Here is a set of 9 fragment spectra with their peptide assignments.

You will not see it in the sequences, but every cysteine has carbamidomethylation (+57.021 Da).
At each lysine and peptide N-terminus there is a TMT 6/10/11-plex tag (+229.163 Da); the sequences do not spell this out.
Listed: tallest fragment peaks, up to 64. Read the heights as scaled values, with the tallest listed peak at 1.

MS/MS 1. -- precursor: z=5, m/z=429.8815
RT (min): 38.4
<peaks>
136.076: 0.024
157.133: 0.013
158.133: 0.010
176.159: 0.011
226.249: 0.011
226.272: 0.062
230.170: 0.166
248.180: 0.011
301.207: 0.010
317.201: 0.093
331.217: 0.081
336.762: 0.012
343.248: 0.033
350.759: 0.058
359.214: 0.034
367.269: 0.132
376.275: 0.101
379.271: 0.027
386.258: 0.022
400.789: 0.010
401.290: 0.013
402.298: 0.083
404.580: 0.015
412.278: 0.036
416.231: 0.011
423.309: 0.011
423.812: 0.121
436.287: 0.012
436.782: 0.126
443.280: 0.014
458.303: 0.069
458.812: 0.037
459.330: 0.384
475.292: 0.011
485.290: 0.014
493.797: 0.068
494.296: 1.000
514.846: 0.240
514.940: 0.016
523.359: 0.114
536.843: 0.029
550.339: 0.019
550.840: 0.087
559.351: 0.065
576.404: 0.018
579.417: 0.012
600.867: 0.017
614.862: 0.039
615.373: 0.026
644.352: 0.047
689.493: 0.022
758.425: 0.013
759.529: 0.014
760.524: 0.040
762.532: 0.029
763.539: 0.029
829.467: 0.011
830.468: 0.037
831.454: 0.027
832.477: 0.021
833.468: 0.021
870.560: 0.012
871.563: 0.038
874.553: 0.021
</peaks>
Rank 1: LKGDDLQAIKK - almost certain, 99%
Mods: only the fixed ones | Calculated mass: 2144.3704 Da | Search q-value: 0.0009
Annotated peaks: 230.170 (cleaved tag), 350.759 (b_2(2+)), 367.269 (y_2(2+)), 376.275 (y_1), 379.271 (b_3(2+)), 423.812 (y_3(2+)), 436.782 (b_4(2+)), 459.330 (y_4(2+)), 485.290 (b_5-H2O(2+)), 494.296 (b_5(2+)), 514.846 (y_5-NH3(2+)), 523.359 (y_5(2+)), 550.840 (b_6(2+)), 614.862 (b_7(2+))

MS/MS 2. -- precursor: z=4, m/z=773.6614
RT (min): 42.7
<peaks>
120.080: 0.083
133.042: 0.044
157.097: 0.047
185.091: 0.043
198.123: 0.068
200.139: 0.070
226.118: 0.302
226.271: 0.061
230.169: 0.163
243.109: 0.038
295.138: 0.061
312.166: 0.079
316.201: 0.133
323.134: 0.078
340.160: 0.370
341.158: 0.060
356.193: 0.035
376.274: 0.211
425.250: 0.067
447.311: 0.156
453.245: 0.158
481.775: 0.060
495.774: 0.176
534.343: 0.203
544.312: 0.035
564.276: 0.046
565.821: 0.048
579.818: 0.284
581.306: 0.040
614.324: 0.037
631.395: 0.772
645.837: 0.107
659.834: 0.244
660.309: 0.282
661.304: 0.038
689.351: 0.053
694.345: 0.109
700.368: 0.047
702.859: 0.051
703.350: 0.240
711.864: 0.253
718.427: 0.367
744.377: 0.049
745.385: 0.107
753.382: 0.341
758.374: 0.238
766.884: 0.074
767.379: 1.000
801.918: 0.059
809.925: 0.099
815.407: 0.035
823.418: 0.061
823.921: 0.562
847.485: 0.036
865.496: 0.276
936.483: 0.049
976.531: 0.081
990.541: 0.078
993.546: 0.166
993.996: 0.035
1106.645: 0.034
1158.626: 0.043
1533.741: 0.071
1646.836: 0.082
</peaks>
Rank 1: KENCPACSQLPQNIQFSPSAK - almost certain, 99%
Mods: only the fixed ones | Calculated mass: 3090.6199 Da | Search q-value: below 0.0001
Annotated peaks: 120.080 (imm(F)), 133.042 (imm(C(cam))), 157.097 (internal SP-CO), 185.091 (internal SP), 198.123 (internal PQ-CO), 226.118 (internal PQ), 230.169 (cleaved tag), 243.109 (internal QN), 316.201 (y_4(2+)), 340.160 (internal PQN), 356.193 (internal QNI), 376.274 (y_1), 447.311 (y_2), 453.245 (internal LPQN), 495.774 (b_4(2+)), 534.343 (y_3), 579.818 (b_6(2+)), 581.306 (internal PQNIQ), 631.395 (y_4), 659.834 (b_7(2+)), 694.345 (b_8-H2O(2+)), 703.350 (b_8(2+)), 718.427 (y_5), 758.374 (b_9-H2O(2+)), 767.379 (b_9(2+)), 815.407 (b_10-NH3(2+)), 823.921 (b_10(2+)), 847.485 (y_6-H2O), 865.496 (y_6), 936.483 (b_12(2+)), 976.531 (y_7-NH3), 990.541 (b_4), 993.546 (y_7), 1106.645 (y_8), 1158.626 (b_6), 1533.741 (b_9), 1646.836 (b_10)

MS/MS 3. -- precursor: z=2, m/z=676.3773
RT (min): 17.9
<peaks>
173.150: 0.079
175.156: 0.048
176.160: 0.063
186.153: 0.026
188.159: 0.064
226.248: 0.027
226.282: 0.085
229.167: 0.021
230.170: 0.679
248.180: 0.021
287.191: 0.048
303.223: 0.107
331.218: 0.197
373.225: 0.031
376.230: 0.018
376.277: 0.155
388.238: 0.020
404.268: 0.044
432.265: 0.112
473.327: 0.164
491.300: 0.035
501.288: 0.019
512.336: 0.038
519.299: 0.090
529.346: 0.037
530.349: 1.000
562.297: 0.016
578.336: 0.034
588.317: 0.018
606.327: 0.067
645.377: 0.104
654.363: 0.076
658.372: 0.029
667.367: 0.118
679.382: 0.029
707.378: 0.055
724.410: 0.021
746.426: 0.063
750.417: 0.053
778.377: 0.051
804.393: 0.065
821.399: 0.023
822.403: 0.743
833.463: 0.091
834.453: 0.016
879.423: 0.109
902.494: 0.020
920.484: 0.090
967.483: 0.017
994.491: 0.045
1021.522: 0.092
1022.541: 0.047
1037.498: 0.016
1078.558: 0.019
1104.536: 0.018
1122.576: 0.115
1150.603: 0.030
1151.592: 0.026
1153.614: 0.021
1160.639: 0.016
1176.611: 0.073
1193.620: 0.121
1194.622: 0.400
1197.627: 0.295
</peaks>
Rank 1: TTSSTDGPK - almost certain, 99%
Mods: only the fixed ones | Calculated mass: 1350.7397 Da | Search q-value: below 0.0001
Annotated peaks: 230.170 (cleaved tag), 303.223 (a_1), 331.218 (b_1), 376.277 (y_1), 404.268 (a_2), 432.265 (b_2), 473.327 (y_2), 491.300 (a_3), 501.288 (b_3-H2O), 512.336 (y_3-H2O), 519.299 (b_3), 530.349 (y_3), 578.336 (a_4), 588.317 (b_4-H2O), 606.327 (b_4), 645.377 (y_4), 667.367 (p-H2O(2+)), 679.382 (a_5), 707.378 (b_5), 746.426 (y_5), 804.393 (b_6-H2O), 822.403 (b_6), 833.463 (y_6), 879.423 (b_7), 920.484 (y_7), 1021.522 (y_8)

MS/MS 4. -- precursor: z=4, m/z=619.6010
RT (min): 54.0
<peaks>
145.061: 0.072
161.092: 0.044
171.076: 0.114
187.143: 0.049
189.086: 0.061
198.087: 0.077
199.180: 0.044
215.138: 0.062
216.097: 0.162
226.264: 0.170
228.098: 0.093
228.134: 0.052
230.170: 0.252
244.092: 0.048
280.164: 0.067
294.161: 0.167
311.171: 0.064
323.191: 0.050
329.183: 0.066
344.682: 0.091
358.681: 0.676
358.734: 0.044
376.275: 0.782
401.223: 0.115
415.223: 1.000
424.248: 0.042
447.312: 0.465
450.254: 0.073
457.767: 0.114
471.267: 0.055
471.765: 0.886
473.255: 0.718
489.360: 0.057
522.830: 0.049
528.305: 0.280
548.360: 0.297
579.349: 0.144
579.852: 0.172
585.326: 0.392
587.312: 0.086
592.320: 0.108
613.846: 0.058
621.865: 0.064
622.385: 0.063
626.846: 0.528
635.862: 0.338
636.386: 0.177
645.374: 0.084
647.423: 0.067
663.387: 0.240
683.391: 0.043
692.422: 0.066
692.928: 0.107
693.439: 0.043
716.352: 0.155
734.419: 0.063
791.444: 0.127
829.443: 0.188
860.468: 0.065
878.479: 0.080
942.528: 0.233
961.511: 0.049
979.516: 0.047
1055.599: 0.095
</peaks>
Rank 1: YGHELLINTLITSGADTAK - almost certain, 99%
Mods: only the fixed ones | Calculated mass: 2474.3786 Da | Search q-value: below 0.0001
Annotated peaks: 145.061 (internal SG), 161.092 (internal TS-CO), 171.076 (internal TS-H2O), 187.143 (internal TL-CO), 189.086 (internal TS), 198.087 (internal NT-H2O), 215.138 (internal TL), 216.097 (internal NT), 228.134 (internal IN), 230.170 (cleaved tag), 244.092 (internal GAD), 294.161 (b_3(2+)), 311.171 (internal INT-H2O), 323.191 (y_4-H2O(2+)), 329.183 (internal INT), 358.681 (b_4(2+)), 376.275 (y_1), 415.223 (b_5(2+)), 447.312 (y_2), 450.254 (b_2), 471.765 (b_6(2+)), 528.305 (b_7(2+)), 548.360 (y_3), 585.326 (b_8(2+)), 587.312 (b_3), 626.846 (b_9-H2O(2+)), 635.862 (b_9(2+)), 645.374 (y_4-H2O), 663.387 (y_4), 683.391 (b_10-H2O(2+)), 716.352 (b_4), 734.419 (y_5), 791.444 (y_6), 829.443 (b_5), 860.468 (y_7-H2O), 878.479 (y_7), 942.528 (b_6), 961.511 (y_8-H2O), 979.516 (y_8), 1055.599 (b_7)

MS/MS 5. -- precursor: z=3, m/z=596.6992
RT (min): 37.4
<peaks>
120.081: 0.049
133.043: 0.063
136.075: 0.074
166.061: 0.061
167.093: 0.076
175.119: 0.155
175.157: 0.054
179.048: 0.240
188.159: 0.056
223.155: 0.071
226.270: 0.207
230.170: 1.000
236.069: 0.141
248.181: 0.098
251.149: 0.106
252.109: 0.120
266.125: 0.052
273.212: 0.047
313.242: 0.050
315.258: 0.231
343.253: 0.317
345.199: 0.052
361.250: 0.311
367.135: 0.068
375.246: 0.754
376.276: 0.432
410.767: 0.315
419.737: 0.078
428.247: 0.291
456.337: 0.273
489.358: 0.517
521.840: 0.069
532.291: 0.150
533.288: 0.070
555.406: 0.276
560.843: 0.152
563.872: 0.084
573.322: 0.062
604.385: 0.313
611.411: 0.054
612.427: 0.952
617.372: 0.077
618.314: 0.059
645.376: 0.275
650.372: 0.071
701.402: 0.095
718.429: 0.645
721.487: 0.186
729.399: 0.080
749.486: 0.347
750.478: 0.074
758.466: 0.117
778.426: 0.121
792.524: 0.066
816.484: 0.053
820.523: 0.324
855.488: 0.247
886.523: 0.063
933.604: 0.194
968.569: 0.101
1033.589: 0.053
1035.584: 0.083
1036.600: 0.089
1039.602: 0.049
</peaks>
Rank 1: ILVGHALHNDLK - almost certain, 99%
Mods: only the fixed ones | Calculated mass: 1787.0823 Da | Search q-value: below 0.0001
Annotated peaks: 223.155 (internal LH-CO), 230.170 (cleaved tag), 251.149 (internal LH), 252.109 (internal HN), 266.125 (internal GHA), 315.258 (a_1), 343.253 (b_1), 367.135 (internal HND), 375.246 (b_5(2+)), 376.276 (y_1), 410.767 (b_6(2+)), 419.737 (y_5-NH3(2+)), 428.247 (y_5(2+)), 456.337 (b_2), 489.358 (y_2), 555.406 (b_3), 604.385 (y_3), 612.427 (b_4), 650.372 (b_10(2+)), 701.402 (y_4-NH3), 718.429 (y_4), 721.487 (a_5), 749.486 (b_5), 792.524 (a_6), 820.523 (b_6), 855.488 (y_5), 933.604 (b_7), 968.569 (y_6), 1039.602 (y_7)

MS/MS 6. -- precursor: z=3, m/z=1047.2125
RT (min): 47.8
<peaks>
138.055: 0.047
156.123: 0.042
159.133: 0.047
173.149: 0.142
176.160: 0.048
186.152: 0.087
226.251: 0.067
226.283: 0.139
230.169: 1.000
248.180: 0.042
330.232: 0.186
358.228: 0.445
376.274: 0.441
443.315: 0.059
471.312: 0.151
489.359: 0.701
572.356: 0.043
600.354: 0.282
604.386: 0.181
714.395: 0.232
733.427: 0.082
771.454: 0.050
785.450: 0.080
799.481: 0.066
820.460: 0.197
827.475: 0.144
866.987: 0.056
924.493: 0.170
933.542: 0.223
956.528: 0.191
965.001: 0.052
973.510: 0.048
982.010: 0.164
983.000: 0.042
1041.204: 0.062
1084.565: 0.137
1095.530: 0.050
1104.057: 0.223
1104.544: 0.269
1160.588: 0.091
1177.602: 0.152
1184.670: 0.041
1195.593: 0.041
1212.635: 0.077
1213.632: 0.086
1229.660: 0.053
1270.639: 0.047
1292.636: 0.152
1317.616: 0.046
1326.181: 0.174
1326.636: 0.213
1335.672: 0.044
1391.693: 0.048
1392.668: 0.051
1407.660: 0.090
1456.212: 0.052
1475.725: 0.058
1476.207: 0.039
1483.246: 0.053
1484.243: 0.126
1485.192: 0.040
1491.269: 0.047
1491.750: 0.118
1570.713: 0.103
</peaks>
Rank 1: QLENLEQQKYDDEDISEDIK - almost certain, 99%
Mods: only the fixed ones | Calculated mass: 3138.6177 Da | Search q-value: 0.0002
Annotated peaks: 230.169 (cleaved tag), 330.232 (a_1), 358.228 (b_1), 376.274 (y_1), 443.315 (a_2), 471.312 (b_2), 489.359 (y_2), 572.356 (a_3), 600.354 (b_3), 604.386 (y_3), 714.395 (b_4), 733.427 (y_4), 785.450 (b_9(2+)), 799.481 (a_5), 820.460 (y_5), 827.475 (b_5), 866.987 (b_10(2+)), 924.493 (b_11(2+)), 933.542 (y_6), 956.528 (b_6), 982.010 (b_12(2+)), 1041.204 (p-H2O(3+)), 1095.530 (b_14-NH3(2+)), 1160.588 (b_15(2+)), 1177.602 (y_8), 1212.635 (b_8), 1213.632 (b_8+i), 1270.639 (y_17(2+)), 1292.636 (y_9), 1317.616 (b_18-NH3(2+)), 1326.636 (y_18-NH3(2+)), 1391.693 (y_19(2+)), 1407.660 (y_10), 1570.713 (y_11)

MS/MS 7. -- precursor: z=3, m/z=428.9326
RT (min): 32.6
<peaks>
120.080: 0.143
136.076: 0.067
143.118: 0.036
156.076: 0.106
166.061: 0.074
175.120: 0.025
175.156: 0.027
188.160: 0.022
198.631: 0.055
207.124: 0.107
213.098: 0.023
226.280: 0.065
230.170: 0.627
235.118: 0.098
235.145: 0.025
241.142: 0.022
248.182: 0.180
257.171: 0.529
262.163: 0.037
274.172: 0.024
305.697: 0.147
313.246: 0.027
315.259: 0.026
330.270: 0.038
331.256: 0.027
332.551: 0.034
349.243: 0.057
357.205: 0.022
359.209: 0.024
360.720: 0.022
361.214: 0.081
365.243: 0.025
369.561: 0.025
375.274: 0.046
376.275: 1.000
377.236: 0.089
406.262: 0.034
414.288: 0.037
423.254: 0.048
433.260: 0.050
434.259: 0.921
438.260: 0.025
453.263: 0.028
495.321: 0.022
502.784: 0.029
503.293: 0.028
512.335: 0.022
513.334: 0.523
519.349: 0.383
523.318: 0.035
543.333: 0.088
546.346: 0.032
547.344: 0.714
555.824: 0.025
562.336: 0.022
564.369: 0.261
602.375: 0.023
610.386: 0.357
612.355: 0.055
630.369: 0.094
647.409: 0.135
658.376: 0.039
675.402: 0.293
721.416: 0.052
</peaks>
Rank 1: FGLQPHK - almost certain, 99%
Mods: only the fixed ones | Calculated mass: 1283.7756 Da | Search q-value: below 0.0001
Annotated peaks: 120.080 (imm(F)), 207.124 (internal PH-CO), 230.170 (cleaved tag), 235.118 (internal PH), 257.171 (y_2(2+)), 305.697 (y_3(2+)), 349.243 (a_1), 361.214 (y_4-NH3(2+)), 376.275 (y_1), 377.236 (b_1), 406.262 (a_2), 423.254 (p-NH3(3+)), 434.259 (b_2), 495.321 (y_2-H2O), 513.334 (y_2), 519.349 (a_3), 547.344 (b_3), 610.386 (y_3), 647.409 (a_4), 658.376 (b_4-NH3), 675.402 (b_4), 721.416 (y_4-NH3)

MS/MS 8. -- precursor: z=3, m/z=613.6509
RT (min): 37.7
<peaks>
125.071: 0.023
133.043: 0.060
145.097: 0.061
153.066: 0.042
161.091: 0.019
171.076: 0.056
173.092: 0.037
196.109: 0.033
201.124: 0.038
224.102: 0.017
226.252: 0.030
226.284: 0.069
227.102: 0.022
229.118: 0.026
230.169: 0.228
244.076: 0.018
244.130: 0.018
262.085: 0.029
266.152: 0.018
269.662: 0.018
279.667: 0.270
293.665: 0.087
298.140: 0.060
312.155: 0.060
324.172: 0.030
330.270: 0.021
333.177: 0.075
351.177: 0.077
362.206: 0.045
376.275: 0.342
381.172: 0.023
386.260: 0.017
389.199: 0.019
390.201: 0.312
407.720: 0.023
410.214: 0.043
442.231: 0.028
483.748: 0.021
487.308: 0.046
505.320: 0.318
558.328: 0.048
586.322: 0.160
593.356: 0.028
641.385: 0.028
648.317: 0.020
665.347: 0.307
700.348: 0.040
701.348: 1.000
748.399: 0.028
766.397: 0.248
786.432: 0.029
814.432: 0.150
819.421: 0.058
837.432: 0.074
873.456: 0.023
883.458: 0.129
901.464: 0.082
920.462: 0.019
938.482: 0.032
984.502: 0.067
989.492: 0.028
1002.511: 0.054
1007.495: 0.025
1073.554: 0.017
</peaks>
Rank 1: CPVDLSTATCEK - almost certain, 99%
Mods: only the fixed ones | Calculated mass: 1837.9320 Da | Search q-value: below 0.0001
Annotated peaks: 133.043 (imm(C(cam))), 145.097 (internal TA-CO), 173.092 (internal TA), 201.124 (internal LS), 229.118 (internal DL), 230.169 (cleaved tag), 244.076 (internal TC-H2O), 262.085 (internal TC), 312.155 (internal PVD), 324.172 (y_3-H2O(2+)), 333.177 (y_3(2+)), 362.206 (a_1), 376.275 (y_1), 390.201 (b_1), 410.214 (y_5-H2O(2+)), 487.308 (y_2-H2O), 505.320 (y_2), 558.328 (a_3), 586.322 (b_3), 648.317 (y_3-NH3), 665.347 (y_3), 701.348 (b_4), 766.397 (y_4), 786.432 (a_5), 814.432 (b_5), 819.421 (y_5-H2O), 837.432 (y_5), 883.458 (b_6-H2O), 901.464 (b_6), 920.462 (y_6-H2O), 938.482 (y_6), 984.502 (b_7-H2O), 1002.511 (b_7), 1007.495 (y_7-H2O), 1073.554 (b_8)

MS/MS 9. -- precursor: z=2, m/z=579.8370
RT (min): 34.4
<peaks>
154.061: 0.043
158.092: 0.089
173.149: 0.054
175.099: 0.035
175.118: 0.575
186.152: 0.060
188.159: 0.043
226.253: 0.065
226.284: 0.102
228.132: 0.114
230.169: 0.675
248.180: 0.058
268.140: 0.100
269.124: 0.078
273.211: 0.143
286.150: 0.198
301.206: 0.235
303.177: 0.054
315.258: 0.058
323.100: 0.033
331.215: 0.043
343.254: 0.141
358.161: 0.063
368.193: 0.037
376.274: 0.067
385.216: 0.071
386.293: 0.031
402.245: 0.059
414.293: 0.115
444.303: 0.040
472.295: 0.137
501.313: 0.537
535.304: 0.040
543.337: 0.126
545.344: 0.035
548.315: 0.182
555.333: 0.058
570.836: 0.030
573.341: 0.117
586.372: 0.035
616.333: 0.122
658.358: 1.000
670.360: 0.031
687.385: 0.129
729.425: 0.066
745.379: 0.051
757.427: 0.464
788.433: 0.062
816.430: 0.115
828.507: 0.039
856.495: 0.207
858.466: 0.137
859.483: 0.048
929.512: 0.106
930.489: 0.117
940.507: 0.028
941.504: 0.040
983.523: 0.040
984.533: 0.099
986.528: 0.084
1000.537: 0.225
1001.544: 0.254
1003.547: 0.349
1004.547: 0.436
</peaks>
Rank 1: ALEDVVQR - almost certain, 99%
Mods: only the fixed ones | Calculated mass: 1157.6607 Da | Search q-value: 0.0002
Annotated peaks: 158.092 (y_1-NH3), 175.118 (y_1), 228.132 (internal VQ), 230.169 (cleaved tag), 273.211 (a_1), 286.150 (y_2-NH3), 301.206 (b_1), 303.177 (y_2), 358.161 (internal LED), 385.216 (y_3-NH3), 386.293 (a_2), 402.245 (y_3), 414.293 (b_2), 501.313 (y_4), 543.337 (b_3), 570.836 (p-H2O(2+)), 616.333 (y_5), 658.358 (b_4), 745.379 (y_6), 757.427 (b_5), 856.495 (b_6), 858.466 (y_7)

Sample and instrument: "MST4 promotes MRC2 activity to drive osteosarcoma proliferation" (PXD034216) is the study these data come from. Sample from Homo sapiens. Digestion enzyme: trypsin. Mass spectrometer: Orbitrap Fusion. Fragmentation method: HCD.